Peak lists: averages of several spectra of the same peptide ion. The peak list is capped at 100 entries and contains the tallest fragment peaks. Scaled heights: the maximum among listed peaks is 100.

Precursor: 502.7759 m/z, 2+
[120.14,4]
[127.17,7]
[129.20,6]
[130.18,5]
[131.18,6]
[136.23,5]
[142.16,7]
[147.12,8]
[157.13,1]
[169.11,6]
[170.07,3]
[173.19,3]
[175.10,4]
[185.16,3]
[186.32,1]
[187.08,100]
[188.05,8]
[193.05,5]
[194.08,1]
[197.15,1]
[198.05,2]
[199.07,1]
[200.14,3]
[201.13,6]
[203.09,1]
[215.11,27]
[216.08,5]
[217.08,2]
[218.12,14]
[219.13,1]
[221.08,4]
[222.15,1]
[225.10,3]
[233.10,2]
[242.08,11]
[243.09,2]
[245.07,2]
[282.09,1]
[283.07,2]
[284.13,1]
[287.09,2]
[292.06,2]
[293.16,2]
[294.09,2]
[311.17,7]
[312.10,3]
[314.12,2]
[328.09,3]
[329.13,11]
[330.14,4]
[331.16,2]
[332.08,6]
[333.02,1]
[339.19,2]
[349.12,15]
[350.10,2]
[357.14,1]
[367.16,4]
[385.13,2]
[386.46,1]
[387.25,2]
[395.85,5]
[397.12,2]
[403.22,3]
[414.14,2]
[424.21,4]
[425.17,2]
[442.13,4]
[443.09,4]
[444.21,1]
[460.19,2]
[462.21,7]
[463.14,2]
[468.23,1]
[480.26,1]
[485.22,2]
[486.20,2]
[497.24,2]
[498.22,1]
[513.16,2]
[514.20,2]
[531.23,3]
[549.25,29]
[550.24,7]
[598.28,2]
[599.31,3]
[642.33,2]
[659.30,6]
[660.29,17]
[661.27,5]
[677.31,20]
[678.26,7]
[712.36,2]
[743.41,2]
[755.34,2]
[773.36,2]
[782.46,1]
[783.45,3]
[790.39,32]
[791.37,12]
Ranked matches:
#1 DVLQSLMAK [99%]
Mods: none; Calculated mass: 1003.5372 Da; Explained intensity: 58%; Order not shown by the fragments: D1-V2
Fragment assignments:
187.08  a(2)
790.39  y(7)
549.25  y(5)
215.11  b(2)
677.31  y(6)
660.29  y(6)-NH3
349.12  y(3)
218.12  y(2)
791.37  y(7)+i
147.12  y(1)
678.26  y(6)+i
462.21  y(4)
550.24  y(5)+i
659.30  y(6)-H2O
332.08  y(3)-NH3
661.27  y(6)-NH3+i
200.14  y(2)-H2O
531.23  y(5)-H2O
328.09  b(3)
350.10  y(3)+i
463.14  y(4)+i

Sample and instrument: Sample from Zea mays. Peptides were fragmented with HCD. Fragments were measured at unit resolution, so match them within 0.5 m/z.